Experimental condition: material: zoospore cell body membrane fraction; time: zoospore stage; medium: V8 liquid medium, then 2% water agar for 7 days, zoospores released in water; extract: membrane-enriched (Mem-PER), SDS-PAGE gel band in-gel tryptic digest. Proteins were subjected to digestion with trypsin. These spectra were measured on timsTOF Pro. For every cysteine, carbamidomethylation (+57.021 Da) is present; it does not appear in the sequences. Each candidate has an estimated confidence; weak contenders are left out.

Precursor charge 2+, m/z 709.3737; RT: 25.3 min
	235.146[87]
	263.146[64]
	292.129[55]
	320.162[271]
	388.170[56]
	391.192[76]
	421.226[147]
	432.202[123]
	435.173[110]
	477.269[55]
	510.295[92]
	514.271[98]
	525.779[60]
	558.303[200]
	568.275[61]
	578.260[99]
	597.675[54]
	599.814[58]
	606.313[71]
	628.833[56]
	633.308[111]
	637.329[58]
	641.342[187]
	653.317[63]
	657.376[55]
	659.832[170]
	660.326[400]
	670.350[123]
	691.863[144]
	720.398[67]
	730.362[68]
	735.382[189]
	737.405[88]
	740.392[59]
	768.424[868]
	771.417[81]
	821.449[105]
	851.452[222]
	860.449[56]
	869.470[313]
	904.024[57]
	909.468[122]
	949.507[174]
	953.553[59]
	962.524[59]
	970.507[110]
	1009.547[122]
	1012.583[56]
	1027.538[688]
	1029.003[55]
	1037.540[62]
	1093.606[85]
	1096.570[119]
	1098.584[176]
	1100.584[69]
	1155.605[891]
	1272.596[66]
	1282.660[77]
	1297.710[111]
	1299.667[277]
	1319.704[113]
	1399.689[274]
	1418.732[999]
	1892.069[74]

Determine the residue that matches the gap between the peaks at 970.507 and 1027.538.
The distance between the peaks is 57.031, which fits the residue mass of glycine (G), 57.021.

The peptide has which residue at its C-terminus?
T (threonine).

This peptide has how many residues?
It contains 14 residues.

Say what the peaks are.
* 421.226 = y4
* 768.424 = y7
* 869.470 = y8
* 970.507 = y9
* 1027.538 = y10
* 514.271 = y10^2
* 1098.584 = y11
* 1155.605 = y12
* 659.832 = y13^2
* 320.162 = b3
* 391.192 = b4
* 860.449 = b9
* 606.313 = b12^2
* 851.452 = y8-H2O
* 1009.547 = y10-H2O
* 235.146 = a2
* 292.129 = internal YGA

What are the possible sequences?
{"VYGAGTTPLHLTST": "99%"}

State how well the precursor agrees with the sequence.
The calculated m/z equals 709.3697; accordingly, the error equals +5.6 ppm.

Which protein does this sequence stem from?
Uncharacterized protein (AM587_10004340, A0A0W8CW84), residues 1483 to 1496 (not unique: other genes encoding it, 4).

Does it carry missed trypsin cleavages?
No.

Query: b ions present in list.
b3, b4, b9 and b12.